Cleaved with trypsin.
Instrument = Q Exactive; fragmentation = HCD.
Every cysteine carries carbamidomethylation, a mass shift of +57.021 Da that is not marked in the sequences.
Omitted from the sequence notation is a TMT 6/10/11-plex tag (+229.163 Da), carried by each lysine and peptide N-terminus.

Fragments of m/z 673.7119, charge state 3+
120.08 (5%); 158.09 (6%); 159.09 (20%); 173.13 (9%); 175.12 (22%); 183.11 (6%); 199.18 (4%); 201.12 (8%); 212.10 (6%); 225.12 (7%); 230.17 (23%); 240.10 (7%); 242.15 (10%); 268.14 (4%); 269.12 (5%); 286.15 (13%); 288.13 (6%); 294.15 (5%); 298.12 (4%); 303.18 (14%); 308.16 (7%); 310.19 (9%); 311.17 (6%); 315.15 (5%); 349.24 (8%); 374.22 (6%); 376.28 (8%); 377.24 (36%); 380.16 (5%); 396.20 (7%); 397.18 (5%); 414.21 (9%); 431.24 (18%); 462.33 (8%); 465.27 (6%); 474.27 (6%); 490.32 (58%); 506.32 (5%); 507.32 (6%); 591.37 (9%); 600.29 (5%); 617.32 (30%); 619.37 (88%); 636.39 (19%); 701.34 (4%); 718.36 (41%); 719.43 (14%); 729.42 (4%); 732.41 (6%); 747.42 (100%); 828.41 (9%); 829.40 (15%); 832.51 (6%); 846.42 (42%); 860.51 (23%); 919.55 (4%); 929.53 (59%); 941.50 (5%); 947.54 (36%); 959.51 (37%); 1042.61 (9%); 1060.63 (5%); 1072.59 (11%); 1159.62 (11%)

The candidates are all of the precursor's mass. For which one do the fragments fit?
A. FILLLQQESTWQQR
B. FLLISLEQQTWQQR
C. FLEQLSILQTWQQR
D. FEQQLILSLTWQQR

Answer: C (FLEQLSILQTWQQR). Ion types: b and y; matched: 7 for A, 8 for B, 16 for C and 6 for D.

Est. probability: 99%
What each peak is: 120.08 immonium F, 158.09 y1-NH3, 159.09 immonium W, 173.13 internal-LS-CO, 175.12 y1, 183.11 internal-LS-H2O, 201.12 internal-LS, 230.17 intact tag, 242.15 internal-QL, 286.15 y2-NH3, 288.13 internal-TW, 303.18 y2, 315.15 internal-WQ, 349.24 a1, 377.24 b1, 414.21 y3-NH3, 431.24 y3, 462.33 a2, 490.32 b2, 591.37 a3, 600.29 y4-NH3, 617.32 y4, 619.37 b3, 701.34 y5-NH3, 718.36 y5, 719.43 a4, 729.42 b4-H2O, 747.42 b4, 828.41 y6-H2O, 829.40 y6-NH3, 832.51 a5, 846.42 y6, 860.51 b5, 919.55 a6, 929.53 b6-H2O, 941.50 y7-H2O, 947.54 b6, 959.51 y7, 1042.61 b7-H2O, 1060.63 b7, 1072.59 y8, 1159.62 y9